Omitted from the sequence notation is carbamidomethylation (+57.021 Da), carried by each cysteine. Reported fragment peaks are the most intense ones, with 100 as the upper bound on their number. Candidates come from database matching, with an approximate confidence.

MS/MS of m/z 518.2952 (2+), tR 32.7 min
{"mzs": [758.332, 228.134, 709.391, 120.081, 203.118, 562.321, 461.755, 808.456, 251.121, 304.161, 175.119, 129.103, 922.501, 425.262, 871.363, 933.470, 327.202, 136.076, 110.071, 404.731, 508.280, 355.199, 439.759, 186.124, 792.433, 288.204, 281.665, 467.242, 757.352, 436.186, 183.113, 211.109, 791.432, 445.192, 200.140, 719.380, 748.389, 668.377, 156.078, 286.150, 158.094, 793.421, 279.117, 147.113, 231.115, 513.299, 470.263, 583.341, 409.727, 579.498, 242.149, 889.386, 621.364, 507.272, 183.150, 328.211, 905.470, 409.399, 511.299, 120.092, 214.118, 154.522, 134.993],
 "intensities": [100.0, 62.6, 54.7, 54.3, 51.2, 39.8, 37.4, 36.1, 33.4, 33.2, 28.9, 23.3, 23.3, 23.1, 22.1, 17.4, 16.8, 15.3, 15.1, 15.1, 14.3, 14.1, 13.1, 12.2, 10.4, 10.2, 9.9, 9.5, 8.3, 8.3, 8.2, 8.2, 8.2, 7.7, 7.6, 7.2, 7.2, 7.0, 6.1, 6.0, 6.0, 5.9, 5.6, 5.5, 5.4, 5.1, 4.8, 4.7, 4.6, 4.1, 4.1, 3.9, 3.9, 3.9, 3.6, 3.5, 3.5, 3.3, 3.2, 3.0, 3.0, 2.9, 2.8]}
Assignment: INVFHHLR
Estimated confidence: 0.99
PTMs: none
Molecular formula: C48H74N16O10
Calculated monoisotopic mass: 1034.5774 Da
Precursor error: -1.5 ppm
Backbone bonds with an ion: 7 of 7
Protein's organism: Homo sapiens
Precursor neutral mass: 1034.576 Da
Order taken from the database: none
Annotated peaks:
mz,ion
110.071,imm(H)
120.081,imm(F)
158.094,y1-NH3
175.119,y1
186.124,internal NV-CO
200.140,a2
211.109,b2-NH3
214.118,internal NV
228.134,b2
281.665,y4 2+
288.204,y2
327.202,b3
355.199,y5 2+
404.731,y6 2+
425.262,y3
461.755,y7 2+
562.321,y4
709.391,y5
748.389,b6
791.432,y6-NH3
808.456,y6
905.470,y7-NH3
922.501,y7

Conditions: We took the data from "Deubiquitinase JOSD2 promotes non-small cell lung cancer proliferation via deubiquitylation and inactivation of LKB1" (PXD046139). Source species: Homo sapiens. Digestion was done with trypsin. Instrument: Q Exactive Plus; fragmentation: HCD.